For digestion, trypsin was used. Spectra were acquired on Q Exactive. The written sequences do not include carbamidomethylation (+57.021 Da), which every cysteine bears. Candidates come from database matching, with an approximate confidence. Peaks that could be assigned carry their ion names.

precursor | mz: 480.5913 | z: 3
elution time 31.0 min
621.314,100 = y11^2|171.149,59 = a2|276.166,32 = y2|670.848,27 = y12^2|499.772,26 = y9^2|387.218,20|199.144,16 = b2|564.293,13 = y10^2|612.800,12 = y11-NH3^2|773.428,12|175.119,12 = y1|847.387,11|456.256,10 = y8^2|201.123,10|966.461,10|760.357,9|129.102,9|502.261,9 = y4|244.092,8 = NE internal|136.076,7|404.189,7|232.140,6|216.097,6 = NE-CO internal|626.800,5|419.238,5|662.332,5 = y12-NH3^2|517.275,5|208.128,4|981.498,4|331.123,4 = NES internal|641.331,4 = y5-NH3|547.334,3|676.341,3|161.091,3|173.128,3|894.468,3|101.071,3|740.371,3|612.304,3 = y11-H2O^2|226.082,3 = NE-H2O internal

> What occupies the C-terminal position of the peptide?
R = arginine.

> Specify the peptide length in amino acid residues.
Residues: 13.

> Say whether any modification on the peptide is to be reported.
No, none.

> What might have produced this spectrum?
* VVNESGPVRPETR [almost certain]